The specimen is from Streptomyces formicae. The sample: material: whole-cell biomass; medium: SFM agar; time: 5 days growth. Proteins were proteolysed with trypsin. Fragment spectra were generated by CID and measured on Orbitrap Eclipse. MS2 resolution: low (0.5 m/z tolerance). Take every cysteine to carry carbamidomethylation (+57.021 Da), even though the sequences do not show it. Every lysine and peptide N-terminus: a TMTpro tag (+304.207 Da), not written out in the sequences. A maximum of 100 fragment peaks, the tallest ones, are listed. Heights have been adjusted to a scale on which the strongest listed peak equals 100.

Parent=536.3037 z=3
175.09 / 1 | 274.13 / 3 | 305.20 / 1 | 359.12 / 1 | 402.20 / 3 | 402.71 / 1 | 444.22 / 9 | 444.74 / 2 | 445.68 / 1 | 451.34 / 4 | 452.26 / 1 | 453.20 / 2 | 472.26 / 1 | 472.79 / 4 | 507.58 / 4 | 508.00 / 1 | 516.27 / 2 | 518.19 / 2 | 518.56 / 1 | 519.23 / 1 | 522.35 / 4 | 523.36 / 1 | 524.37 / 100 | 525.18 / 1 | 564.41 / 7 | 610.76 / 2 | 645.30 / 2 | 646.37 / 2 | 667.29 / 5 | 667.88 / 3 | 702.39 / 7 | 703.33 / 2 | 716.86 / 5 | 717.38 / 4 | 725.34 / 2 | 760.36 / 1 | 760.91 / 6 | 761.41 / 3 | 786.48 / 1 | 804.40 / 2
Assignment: LIDASTGEELVR, 90%
PTMs: only the fixed ones
Formula: C63[13C]7H120N16[15N]2O24
Monoisotopic mass: 1605.8898 Da
Precursor error: -0.4 ppm
Intensity explained: 22%
Cleavages seen: 9 of 11
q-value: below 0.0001
From protein: Tellurium resistance protein TerD (KY5_1814, A0A291Q5E9)
Residues: 354-365
Neutral mass: 1605.889 Da
Order not fixed by the main ion series: L1-D3
Explained peaks: 274.13 y2, 516.27 y4, 645.30 y5, 702.39 y6, 402.20 y7++, 646.37 b3, 717.38 b4, 610.76 b9++, 667.29 b10++, 716.86 b11++, 444.22 b6-H2O++, 703.33 y6 iso1